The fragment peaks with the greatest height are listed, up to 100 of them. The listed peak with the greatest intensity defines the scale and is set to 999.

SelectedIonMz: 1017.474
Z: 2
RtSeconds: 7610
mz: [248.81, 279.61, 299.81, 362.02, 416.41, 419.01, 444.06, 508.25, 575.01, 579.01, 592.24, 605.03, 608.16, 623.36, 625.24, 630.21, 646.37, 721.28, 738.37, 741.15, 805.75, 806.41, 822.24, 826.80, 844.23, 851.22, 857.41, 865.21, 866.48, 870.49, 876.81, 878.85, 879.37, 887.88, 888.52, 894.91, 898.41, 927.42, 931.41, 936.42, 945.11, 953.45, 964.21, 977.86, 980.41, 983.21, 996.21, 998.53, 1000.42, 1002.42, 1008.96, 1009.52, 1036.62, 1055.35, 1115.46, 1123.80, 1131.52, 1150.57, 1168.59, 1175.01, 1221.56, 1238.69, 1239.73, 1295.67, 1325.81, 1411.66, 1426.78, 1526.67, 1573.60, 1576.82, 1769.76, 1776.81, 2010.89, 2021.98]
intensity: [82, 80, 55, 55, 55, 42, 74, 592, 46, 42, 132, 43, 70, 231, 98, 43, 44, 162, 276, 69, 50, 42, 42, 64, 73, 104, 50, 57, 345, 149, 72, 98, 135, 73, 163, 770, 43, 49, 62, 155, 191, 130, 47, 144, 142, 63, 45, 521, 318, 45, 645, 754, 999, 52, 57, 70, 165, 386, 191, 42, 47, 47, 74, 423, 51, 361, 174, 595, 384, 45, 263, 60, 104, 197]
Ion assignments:
508.25: y(4)
623.36: y(5)
738.37: y(6)
866.48: y(7)
1036.62: y(9)
1238.69: y(11)
1295.67: y(12)
1426.78: y(13)
1573.60: y(14)
844.23: y(15)²⁺
894.91: y(16)²⁺
608.16: b(5)
998.53: b(9)
1055.35: b(10)
1168.59: b(11)
1411.66: b(13)
1526.67: b(14)
887.88: b(16)²⁺
1221.56: y(11)-NH3
721.28: b(6)-H2O
980.41: b(9)-H2O
1150.57: b(11)-H2O
878.85: b(16)-H2O²⁺
1008.96: precursor-H2O²⁺
Suggested sequence: MDTLFMGSDGIKDDTFIK 99%
Formula: C89H140N20O30S2; Monoisotopic mass: 2032.9486 Da; Backbone bonds with an ion: 13 of 17; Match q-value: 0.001; From protein: LivJ: Leu/Ile/Val-binding protein (livJ, K0NFE1); Location: 269-286; Taxon: Desulfobacula toluolica; Neutral mass: 2032.933 Da; Residues whose order the peaks leave open: M1-D2, S8-D9, T15-F16, I17-K18

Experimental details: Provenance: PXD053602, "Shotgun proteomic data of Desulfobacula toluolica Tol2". The sample analysed here came from Desulfobacula toluolica Tol2. Recorded for this sample: strain: Tol2; material: cells. The peptides come from proteins digested with trypsin. Which instrument? Bruker Daltonics amaZon series. Low-resolution MS/MS; allow 0.5 m/z on fragment masses.